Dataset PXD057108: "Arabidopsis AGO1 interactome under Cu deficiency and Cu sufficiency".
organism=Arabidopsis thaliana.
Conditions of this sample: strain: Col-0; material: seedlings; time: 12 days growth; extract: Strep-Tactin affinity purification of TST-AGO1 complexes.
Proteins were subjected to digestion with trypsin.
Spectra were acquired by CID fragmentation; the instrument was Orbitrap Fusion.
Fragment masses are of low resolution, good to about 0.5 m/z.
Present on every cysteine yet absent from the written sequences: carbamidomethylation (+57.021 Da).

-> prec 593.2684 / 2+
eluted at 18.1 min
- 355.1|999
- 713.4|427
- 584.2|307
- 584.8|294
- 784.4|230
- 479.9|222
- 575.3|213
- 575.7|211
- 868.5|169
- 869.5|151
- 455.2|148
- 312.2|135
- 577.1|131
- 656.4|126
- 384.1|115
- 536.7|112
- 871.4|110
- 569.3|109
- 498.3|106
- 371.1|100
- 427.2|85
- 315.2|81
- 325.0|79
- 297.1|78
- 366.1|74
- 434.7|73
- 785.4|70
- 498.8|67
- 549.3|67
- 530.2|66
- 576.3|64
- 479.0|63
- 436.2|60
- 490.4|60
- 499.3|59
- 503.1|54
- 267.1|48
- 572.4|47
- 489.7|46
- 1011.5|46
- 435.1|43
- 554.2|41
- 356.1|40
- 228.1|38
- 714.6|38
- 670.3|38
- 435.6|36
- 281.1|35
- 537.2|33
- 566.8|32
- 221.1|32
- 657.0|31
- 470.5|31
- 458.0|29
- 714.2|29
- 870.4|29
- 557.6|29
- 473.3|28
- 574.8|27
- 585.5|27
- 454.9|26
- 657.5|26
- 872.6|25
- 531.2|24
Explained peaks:
312.2,y2 +HR
427.2,y3 +D
498.3,y4 +A
569.3,y5 +A
656.4,y6 +S
713.4,y7 +G
784.4,y8 +A
871.4,y9 +S
479.9,y10++ +S
536.7,y11++ +N
228.1,b2 +(ac)-AN
315.2,b3 +S
473.3,b5 +SA
530.2,b6 +G
1011.5,b11
297.1,b3-H2O
455.2,b5-H2O
670.3,b8-H2O
384.1,b4-H2O or y8-H2O++
584.2,prec-H2O++
531.2,b6 M+1
785.4,y8 M+1
Peptide candidates: {"(ac)-ANSSAGSAADHR": "99%"}
Calculated monoisotopic mass: 1184.5170 Da
Precursor mass error: +4.4 ppm
Intensity explained: 42%
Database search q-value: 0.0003
Neutral mass: 1184.522 Da